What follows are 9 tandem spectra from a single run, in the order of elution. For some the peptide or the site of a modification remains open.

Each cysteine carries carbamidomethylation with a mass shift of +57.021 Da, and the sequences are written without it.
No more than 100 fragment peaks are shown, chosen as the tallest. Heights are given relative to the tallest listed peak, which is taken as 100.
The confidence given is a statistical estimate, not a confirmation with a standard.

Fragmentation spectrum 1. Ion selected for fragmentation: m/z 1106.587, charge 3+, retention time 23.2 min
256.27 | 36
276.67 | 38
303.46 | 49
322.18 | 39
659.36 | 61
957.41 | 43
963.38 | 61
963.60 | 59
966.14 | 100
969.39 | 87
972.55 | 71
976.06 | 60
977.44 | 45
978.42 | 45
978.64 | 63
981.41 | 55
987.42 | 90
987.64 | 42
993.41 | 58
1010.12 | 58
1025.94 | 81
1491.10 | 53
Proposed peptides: no reliable match

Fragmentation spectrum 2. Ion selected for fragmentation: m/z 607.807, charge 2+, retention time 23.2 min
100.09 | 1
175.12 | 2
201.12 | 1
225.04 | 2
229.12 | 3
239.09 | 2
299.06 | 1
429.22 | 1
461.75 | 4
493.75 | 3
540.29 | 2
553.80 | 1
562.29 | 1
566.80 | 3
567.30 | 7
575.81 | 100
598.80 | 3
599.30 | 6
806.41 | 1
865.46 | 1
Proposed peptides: {"VEVTHRGNM[+15.9949]R": 0.55, "anything else": 0.45}
What each peak is: 175.12: y1+, 201.12: a2+, 229.12: b2+, 429.22: y4-CH4SO+, 461.75: y8-CH4SO++, 493.75: y8++, 575.81: p-CH4SO++, 598.80: p-H2O++, 599.30: p-NH3++

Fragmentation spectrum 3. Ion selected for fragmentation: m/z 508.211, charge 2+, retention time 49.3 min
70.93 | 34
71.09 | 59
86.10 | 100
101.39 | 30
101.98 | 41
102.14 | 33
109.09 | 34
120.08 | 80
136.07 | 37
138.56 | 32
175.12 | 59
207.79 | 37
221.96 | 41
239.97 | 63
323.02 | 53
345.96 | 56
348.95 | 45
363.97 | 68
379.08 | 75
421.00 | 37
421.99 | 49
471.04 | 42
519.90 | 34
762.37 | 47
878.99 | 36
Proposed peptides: no reliable match

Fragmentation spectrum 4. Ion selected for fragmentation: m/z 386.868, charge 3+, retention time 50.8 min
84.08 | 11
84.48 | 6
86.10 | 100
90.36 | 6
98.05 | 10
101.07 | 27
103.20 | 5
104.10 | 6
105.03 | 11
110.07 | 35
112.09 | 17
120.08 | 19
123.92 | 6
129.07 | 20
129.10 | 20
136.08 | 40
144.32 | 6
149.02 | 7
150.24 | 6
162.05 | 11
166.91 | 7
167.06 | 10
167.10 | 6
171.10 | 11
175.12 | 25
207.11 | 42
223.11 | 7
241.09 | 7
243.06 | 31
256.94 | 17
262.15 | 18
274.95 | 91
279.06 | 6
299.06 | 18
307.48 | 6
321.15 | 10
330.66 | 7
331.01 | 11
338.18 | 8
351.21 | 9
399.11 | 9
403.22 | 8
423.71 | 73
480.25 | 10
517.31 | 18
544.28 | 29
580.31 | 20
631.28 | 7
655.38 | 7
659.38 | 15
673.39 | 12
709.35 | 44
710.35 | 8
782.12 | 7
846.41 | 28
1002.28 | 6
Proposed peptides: {"AGAIHEEIYR": 0.99}
Theoretical neutral mass: 1157.5829 Da
What each peak is: 86.10: imm. L/I, 101.07: a2+, 110.07: imm. H, 112.09: imm. R-NH3, 129.07: b2+, 136.08: imm. Y, 175.12: y1+, 321.15: y2-NH3+, 338.18: y2+, 423.71: y6++, 480.25: y7++, 544.28: y9++, 580.31: y4+, 709.35: y5+, 846.41: y6+

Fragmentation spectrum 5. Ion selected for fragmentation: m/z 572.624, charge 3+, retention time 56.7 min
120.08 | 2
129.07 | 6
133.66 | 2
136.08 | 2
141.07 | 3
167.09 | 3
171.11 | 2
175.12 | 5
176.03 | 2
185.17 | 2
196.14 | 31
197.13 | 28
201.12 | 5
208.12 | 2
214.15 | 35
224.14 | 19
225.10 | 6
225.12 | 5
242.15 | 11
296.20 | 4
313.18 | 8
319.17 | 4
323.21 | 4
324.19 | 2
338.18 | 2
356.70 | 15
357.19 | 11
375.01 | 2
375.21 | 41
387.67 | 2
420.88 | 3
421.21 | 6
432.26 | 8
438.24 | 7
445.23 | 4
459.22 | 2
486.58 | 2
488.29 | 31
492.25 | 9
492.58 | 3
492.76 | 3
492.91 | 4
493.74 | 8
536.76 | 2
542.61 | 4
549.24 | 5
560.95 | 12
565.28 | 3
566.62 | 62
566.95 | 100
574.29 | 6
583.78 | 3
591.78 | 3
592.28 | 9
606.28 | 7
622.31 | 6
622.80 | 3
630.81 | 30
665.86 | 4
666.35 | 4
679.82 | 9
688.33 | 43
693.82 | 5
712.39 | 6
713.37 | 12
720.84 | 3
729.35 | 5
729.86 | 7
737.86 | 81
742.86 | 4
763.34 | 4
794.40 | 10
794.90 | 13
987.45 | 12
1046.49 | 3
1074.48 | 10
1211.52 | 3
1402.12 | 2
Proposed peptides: none found

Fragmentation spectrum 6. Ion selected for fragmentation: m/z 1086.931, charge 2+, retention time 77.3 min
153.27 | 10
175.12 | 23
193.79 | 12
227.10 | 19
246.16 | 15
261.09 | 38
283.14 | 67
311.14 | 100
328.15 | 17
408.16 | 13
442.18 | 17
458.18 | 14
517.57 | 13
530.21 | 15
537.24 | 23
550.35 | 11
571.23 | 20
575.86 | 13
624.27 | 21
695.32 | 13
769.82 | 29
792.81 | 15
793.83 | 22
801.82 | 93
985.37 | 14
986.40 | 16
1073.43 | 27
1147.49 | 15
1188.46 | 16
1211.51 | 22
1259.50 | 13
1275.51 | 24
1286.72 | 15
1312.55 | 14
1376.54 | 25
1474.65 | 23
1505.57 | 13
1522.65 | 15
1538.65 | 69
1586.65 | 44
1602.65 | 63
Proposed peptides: {"FYMEPETSDSGSM[+15.9949]ASGSM[+15.9949]AR": 0.99}
Theoretical neutral mass: 2171.8446 Da
What each peak is: 175.12: y1+, 227.10: internal EP, 246.16: y2+, 261.09: internal ME, 283.14: a2+, 311.14: b2+, 328.15: internal PET, 442.18: b3+, 537.24: y5+, 571.23: b4+, 624.27: y6+, 695.32: y7+, 792.81: y16-H2O++, 801.82: y16++, 986.40: y10+, 1073.43: y11+, 1188.46: y12+, 1275.51: y13+, 1312.55: y14-CH4SO+, 1376.54: y14+, 1505.57: y15+, 1538.65: y16-CH4SO+, 1602.65: y16+

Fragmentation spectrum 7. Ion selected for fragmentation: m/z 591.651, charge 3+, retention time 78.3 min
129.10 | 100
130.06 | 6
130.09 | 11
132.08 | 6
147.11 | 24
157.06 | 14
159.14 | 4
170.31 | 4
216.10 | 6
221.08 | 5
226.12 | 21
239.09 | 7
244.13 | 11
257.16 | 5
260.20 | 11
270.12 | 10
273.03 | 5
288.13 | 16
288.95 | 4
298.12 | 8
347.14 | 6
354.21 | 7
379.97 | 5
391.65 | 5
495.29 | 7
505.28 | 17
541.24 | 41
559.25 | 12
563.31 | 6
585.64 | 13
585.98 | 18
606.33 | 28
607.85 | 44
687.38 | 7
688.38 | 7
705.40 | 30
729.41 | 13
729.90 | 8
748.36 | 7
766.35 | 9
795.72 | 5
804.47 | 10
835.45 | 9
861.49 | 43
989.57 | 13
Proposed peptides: {"EWKDPQKGVVTGGMIK": 0.99}
Theoretical neutral mass: 1771.9291 Da
What each peak is: 129.10: y1-H2O+, 130.09: y1-NH3+, 147.11: y1+, 216.10: internal TGG, 226.12: internal PQ, 244.13: internal KD, 260.20: y2+, 288.13: a2+, 298.12: b2-H2O+, 347.14: internal TGGM, 354.21: internal PQK, 495.29: y10++, 505.28: y5+, 541.24: b4-H2O+, 559.25: b4+, 585.64: p-H2O+++, 585.98: p-NH3+++, 606.33: y6+, 607.85: y12++, 687.38: y7-H2O+, 688.38: y7-NH3+, 705.40: y7+, 729.41: y14++, 748.36: b14-H2O++, 766.35: b6-H2O+, 804.47: y8+, 861.49: y9+, 989.57: y10+

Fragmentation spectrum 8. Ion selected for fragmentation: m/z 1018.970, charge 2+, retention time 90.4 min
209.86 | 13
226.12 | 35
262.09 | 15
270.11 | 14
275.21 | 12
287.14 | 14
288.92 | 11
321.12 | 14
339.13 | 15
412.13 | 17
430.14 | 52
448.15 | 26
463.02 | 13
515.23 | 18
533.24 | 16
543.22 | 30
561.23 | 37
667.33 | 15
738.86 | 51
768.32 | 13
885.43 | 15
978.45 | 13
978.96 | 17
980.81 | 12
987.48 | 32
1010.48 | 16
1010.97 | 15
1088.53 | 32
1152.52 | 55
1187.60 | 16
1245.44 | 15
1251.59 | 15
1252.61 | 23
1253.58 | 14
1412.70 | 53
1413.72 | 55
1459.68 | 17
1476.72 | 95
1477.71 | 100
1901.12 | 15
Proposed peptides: {"EGTCLPQVGQWNM[+15.9949]MNKK": 0.50, "EGTCLPQVGQWNMM[+15.9949]NKK": 0.40}
What each peak is (first sequence): 226.12: internal PQ, 262.09: internal TC, 270.11: b3-H2O+, 275.21: y2+, 430.14: b4-H2O+, 448.15: b4+, 533.24: a5+, 543.22: b5-H2O+, 561.23: b5+, 667.33: y5+, 738.86: y12++, 768.32: b7-H2O+, 885.43: b8+, 1088.53: y9-CH4SO+, 1152.52: y9+, 1187.60: y10-CH4SO+, 1251.59: y10+, 1412.70: y12-CH4SO+, 1459.68: y12-NH3+, 1476.72: y12+, 1477.71: y12+ 13C

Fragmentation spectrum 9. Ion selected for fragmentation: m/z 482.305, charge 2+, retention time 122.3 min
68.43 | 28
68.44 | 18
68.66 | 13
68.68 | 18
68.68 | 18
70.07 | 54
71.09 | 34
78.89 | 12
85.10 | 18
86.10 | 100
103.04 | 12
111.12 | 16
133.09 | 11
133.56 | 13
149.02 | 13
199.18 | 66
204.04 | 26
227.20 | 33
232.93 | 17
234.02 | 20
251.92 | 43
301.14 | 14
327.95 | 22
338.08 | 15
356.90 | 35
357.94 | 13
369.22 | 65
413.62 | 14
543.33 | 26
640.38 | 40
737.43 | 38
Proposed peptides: {"ILPPPWLK": 0.60, "anything else": 0.40}
What each peak is: 70.07: imm. P, 86.10: imm. L/I, 199.18: a2+, 369.22: y6++, 543.33: y4+, 640.38: y5+, 737.43: y6+

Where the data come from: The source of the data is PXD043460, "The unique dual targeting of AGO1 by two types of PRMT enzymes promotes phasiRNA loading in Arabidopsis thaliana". The sample comes from Arabidopsis thaliana. Experimental condition: extract: in-gel trypsin digest. The digesting enzyme was trypsin. Acquired on Q Exactive.